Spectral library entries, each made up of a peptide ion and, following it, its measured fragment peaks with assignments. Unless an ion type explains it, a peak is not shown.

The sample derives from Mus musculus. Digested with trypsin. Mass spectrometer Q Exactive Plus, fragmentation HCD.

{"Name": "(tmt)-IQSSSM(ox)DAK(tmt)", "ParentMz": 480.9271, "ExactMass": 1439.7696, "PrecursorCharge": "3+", "mass": [230.169, 376.274, 447.311, 471.311, 562.337, 343.253, 558.342, 645.373, 714.394, 315.258, 732.401, 627.363, 617.375, 530.348, 540.331, 263.068, 704.413, 544.327], "relInt": [999, 886, 635, 468, 457, 394, 292, 263, 255, 161, 147, 121, 116, 107, 103, 72, 70, 56], "ion": ["cleaved tag", "y_1", "y_2", "b_2", "y_3", "b_1", "b_3", "b_4", "b_5-18", "a_1", "b_5", "b_4-18", "a_4", "a_3", "b_3-18", "internal M(ox)D", "a_5", "y_3-18"]}
Posterior probability: 0.99